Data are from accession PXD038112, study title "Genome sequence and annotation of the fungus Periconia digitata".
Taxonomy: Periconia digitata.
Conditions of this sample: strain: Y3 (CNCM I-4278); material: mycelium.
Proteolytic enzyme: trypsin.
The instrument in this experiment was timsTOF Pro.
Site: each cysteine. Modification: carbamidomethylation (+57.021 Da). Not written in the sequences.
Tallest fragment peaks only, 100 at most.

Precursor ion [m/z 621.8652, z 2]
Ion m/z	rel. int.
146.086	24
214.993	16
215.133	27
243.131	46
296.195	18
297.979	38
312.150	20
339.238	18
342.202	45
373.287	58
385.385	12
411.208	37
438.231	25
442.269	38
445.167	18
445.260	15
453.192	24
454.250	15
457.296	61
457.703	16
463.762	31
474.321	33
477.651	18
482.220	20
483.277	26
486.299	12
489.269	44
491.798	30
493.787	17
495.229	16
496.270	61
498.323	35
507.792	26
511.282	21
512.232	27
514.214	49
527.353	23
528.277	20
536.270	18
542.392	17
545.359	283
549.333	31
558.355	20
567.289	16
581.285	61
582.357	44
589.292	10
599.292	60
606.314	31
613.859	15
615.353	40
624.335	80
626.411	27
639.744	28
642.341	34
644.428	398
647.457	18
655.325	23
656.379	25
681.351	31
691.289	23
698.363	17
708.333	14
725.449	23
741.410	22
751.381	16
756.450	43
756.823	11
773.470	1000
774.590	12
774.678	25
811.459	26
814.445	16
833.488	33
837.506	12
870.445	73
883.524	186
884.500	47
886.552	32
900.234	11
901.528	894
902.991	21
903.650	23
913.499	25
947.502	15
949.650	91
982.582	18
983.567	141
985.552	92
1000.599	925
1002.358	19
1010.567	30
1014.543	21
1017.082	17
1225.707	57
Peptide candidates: {"EIARDAITLLK": "35%", "EIARDIATLLK": "20%", "anything else": "45%"}
The peaks leave doubt about the order of one residue pair.
Assignments (best match): 373.29 is y3; 474.32 is y4; 773.47 is y7; 1000.60 is y9; 243.13 is b2; 870.45 is b8; 983.57 is b9; 457.30 is y4-NH3; 756.45 is y7-NH3; 982.58 is y9-H2O; 491.80 is y9-H2O++; 567.29 is b5-H2O; 483.28 is b9-H2O++; 215.13 is a2